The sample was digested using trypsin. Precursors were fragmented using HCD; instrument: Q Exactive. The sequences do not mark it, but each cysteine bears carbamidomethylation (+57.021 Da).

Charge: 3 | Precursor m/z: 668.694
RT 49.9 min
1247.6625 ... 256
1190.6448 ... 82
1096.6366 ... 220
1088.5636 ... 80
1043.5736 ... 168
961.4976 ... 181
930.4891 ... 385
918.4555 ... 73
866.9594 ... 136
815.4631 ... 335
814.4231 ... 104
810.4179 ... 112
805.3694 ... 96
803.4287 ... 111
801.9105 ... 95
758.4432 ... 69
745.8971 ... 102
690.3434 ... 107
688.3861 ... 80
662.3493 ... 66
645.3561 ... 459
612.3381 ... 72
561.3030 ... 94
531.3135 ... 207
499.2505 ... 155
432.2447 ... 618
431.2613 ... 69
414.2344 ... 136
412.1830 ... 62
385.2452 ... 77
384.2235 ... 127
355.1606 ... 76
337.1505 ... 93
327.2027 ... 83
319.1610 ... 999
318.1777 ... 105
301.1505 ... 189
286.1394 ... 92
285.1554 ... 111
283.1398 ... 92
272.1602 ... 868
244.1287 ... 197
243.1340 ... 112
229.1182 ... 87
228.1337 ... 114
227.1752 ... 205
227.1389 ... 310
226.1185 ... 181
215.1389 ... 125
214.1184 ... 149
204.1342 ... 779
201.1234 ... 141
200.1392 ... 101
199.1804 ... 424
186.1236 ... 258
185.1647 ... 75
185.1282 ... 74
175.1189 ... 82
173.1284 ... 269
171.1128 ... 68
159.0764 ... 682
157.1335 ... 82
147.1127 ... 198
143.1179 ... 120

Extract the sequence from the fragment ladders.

Precursor: m/z 668.694; charge: 3+; neutral mass: 2003.060 Da.

y series, reading in from the C-terminus, initial value water plus a proton (19.018):
y1 147.1127: +128.0949 = K
y2 204.1342: +57.0215 = G
y3 319.1610: +115.0268 = a gap consistent with D
y4 432.2447: +113.0837 = L/I
y5 531.3135: +99.0688 = V
y6 645.3561: +114.0426 = N
y7 758.4432: +113.0871 = L/I
y8 815.4631: +57.0199 = G
y9 930.4891: +115.0260 = D
y10 1043.5736: +113.0845 = L/I
y11 1190.6448: +147.0712 = F
y12 1247.6625: +57.0177 = G
MH+ exceeds the last y ion by 756.40, corresponding to a stretch of undetermined residues

Series: b; read from: N-terminus; start: a proton (1.007):
b2 159.0764: +158.0691 = a gap that could be A + S, or G + T
b3 272.1602: +113.0838 = L/I
b4 385.2452: +113.0850 = L/I
b 814.4231: +429.1779 = a stretch of undetermined residues
b 961.4976: +147.0745 = F

The complement of y 1247.6625 lies 372.17 from b 385.2452: a gap consistent with W + W

Sequence with mass gaps: [158.0691]LL[372.17]GFLDGLNVL[115.0268]GK. L = Leu or Ile.

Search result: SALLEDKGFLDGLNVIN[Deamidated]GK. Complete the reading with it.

Gap 158.0691 -> SA (158.069)
Gap 372.17 -> EDK (372.164)
Gap 115.0268 -> N[Deamidated] (115.027)
Total: 2003.058 Da calculated, 2003.060 Da from the precursor.

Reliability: very strong, 98%
Explained peaks: 143.1179 = int. GL-CO, 147.1127 = y1, 157.1335 = int. AL-CO, 159.0764 = b2, 171.1128 = int. GL, 185.1282 = int. AL, 186.1236 = y2-H2O, 199.1804 = int. LL-CO, 200.1392 = int. LN-CO, 201.1234 = int. LD-CO, 204.1342 = y2, 214.1184 = int. NV, 215.1389 = int. LE-CO, 227.1752 = int. LL, 228.1337 = int. LN, 229.1182 = int. LD, 243.1340 = int. LE, 244.1287 = int. DK, 272.1602 = b3, 285.1554 = int. GLN, 286.1394 = int. LDG, 301.1505 = y3-H2O, 319.1610 = y3, 327.2027 = int. LNV, 384.2235 = int. GLNV, 385.2452 = b4, 414.2344 = y4-H2O, 432.2447 = y4, 531.3135 = y5, 645.3561 = y6, 688.3861 = y13++, 745.8971 = y14++, 758.4432 = y7, 801.9105 = y15-NH3++, 810.4179 = y15++, 814.4231 = b8, 815.4631 = y8, 866.9594 = y16++, 930.4891 = y9, 961.4976 = b9, 1043.5736 = y10, 1190.6448 = y11, 1247.6625 = y12